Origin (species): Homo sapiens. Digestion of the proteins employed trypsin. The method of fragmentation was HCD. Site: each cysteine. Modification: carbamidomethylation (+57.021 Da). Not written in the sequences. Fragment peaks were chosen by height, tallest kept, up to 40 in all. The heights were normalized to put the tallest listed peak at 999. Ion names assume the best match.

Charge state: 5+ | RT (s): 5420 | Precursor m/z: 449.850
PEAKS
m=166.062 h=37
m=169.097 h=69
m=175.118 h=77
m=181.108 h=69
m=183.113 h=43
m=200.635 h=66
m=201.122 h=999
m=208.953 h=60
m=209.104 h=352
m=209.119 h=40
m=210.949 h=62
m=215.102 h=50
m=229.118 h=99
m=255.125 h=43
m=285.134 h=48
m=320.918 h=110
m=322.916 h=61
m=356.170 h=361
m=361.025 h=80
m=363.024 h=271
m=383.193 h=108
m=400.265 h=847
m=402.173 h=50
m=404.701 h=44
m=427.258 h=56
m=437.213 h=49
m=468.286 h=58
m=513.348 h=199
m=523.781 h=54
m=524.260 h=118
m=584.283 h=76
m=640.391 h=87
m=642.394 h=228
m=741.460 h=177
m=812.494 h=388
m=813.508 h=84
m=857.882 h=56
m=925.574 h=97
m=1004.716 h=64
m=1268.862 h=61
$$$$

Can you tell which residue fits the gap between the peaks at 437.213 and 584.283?
A residue mass of 147.068, that of phenylalanine (F), matches the observed gap of 147.070.

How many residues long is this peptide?
It contains 20 residues.

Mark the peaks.
ion	m/z
int PA	169.097
y1	175.118
int AH-28	181.108
y3(2+)	200.635
a2	201.122
int AH	209.104
int VD	215.102
b2	229.118
int HF	285.134
int AHF	356.170
int PAVD	383.193
y3	400.265
y11(3+)	427.258
b4	437.213
y4	513.348
b5	584.283
y11(2+)	640.391
y5	642.394
y6	741.460
y7	812.494
y8	925.574

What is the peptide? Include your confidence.
DLAHFPAVDPEKIAVEIPKR
Reliability: fairly high, 90%
Close rivals: none close